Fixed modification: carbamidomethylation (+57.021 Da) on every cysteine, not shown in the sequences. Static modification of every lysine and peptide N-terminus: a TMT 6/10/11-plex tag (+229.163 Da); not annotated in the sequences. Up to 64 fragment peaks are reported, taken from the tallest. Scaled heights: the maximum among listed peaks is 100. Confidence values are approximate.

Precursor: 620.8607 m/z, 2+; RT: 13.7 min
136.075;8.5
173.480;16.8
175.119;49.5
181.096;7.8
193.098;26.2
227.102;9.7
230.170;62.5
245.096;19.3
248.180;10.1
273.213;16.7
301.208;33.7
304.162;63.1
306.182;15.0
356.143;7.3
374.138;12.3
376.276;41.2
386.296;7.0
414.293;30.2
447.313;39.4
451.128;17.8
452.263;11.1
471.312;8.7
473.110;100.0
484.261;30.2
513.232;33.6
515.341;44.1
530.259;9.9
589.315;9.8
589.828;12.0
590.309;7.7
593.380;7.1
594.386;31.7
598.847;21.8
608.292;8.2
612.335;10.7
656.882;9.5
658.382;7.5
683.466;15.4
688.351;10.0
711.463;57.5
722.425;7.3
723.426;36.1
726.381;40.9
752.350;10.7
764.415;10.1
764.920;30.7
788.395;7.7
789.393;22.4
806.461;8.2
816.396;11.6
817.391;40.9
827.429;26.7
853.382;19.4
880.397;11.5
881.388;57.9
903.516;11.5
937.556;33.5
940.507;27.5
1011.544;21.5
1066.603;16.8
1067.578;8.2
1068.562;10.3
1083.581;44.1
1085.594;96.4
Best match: AITPVPEER [secure, 99%]
Modifications: only the fixed ones
Calculated mass: 1239.7026 Da
Bonds covered: 6 of 8
Source protein: Polycystin cation channel PKD1/PKD2 domain-containing protein (CHLRE_13g569550v5, A0A2K3CZJ6)
Location: 4253-4261
Protein's organism: Chlamydomonas reinhardtii
Peak annotations:
136.075;8.5 = none
173.480;16.8 = none
175.119;49.5 = y1
181.096;7.8 = none
193.098;26.2 = none
227.102;9.7 = none
230.170;62.5 = tag ion
245.096;19.3 = none
248.180;10.1 = none
273.213;16.7 = a1
301.208;33.7 = b1
304.162;63.1 = y2
306.182;15.0 = none
356.143;7.3 = none
374.138;12.3 = none
376.276;41.2 = none
386.296;7.0 = a2
414.293;30.2 = b2
447.313;39.4 = none
451.128;17.8 = none
452.263;11.1 = none
471.312;8.7 = none
473.110;100.0 = none
484.261;30.2 = none
513.232;33.6 = y4-NH3
515.341;44.1 = b3
530.259;9.9 = y4
589.315;9.8 = none
589.828;12.0 = none
590.309;7.7 = none
593.380;7.1 = none
594.386;31.7 = b4-H2O
598.847;21.8 = none
608.292;8.2 = none
612.335;10.7 = none
656.882;9.5 = none
658.382;7.5 = none
683.466;15.4 = a5
688.351;10.0 = none
711.463;57.5 = b5
722.425;7.3 = none
723.426;36.1 = none
726.381;40.9 = y6
752.350;10.7 = none
764.415;10.1 = none
764.920;30.7 = none
788.395;7.7 = none
789.393;22.4 = none
806.461;8.2 = none
816.396;11.6 = none
817.391;40.9 = none
827.429;26.7 = y7
853.382;19.4 = none
880.397;11.5 = none
881.388;57.9 = none
903.516;11.5 = none
937.556;33.5 = b7
940.507;27.5 = y8
1011.544;21.5 = none
1066.603;16.8 = b8
1067.578;8.2 = none
1068.562;10.3 = none
1083.581;44.1 = none
1085.594;96.4 = none

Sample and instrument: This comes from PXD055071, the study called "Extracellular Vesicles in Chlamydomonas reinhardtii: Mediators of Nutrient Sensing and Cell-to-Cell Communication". Sample from Chlamydomonas reinhardtii. Experimental condition: material: extracellular vesicles from culture medium. Enzyme: trypsin. MS/MS on Orbitrap Fusion, fragmentation by HCD.